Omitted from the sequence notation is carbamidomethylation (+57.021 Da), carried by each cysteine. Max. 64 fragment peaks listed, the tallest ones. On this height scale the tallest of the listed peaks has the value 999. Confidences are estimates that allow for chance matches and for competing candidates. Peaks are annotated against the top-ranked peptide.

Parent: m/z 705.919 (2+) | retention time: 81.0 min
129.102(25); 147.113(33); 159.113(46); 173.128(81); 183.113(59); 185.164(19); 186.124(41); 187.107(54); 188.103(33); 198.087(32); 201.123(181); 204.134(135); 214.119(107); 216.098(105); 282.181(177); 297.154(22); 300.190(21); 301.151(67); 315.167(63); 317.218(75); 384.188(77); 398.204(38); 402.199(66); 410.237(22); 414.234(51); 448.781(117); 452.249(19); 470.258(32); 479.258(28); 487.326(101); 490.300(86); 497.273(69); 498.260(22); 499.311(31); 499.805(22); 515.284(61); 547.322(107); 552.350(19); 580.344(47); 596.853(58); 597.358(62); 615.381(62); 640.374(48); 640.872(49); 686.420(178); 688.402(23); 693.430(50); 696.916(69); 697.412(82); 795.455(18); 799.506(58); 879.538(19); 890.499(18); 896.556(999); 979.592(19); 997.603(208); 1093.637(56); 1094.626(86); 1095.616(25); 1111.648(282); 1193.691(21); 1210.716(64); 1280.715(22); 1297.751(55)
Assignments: 147.113 is y1, 204.134 is y2, 317.218 is y3, 487.326 is y5, 615.381 is y6, 686.420 is y7, 799.506 is y8, 896.556 is y9, 448.781 is y9++, 997.603 is y10, 499.311 is y10++, 1111.648 is y11, 1210.716 is y12, 1297.751 is y13, 201.123 is b2, 300.190 is b3, 414.234 is b4, 515.284 is b5, 1094.626 is b11, 129.102 is y1-H2O, 186.124 is y2-H2O, 187.107 is y2-NH3, 879.538 is y9-NH3, 979.592 is y10-H2O, 490.300 is y10-H2O++, 1093.637 is y11-H2O, 547.322 is y11-H2O++, 1193.691 is y12-NH3, 596.853 is y12-H2O++, 1280.715 is y13-NH3, 640.374 is y13-H2O++, 640.872 is y13-NH3++, 183.113 is b2-H2O, 282.181 is b3-H2O, 497.273 is b5-H2O, 498.260 is b5-NH3, 173.128 is a2, 696.916 is parent-H2O++, 697.412 is parent-NH3++, 188.103 is int. NT-CO, 198.087 is int. NT-H2O, 214.119 is int. VN, 216.098 is int. NT, 297.154 is int. VNT-H2O, 301.151 is int. SVN, 315.167 is int. VNT, 402.199 is int. SVNT, 410.237 is int. PIAQ, 580.344 is int. PIAQGL, 597.358 is y12-H2O++ isotope
Top hit: ISVNTPIAQGLLGK
Chance of being right: 99%
Mods: none | Formula: C63H111N17O19 | Bond coverage: 12 of 13 | Order not shown by the fragments: G10-L11

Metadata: The peptides result from digestion with trypsin. Measured on Orbitrap Exploris 480 (HCD).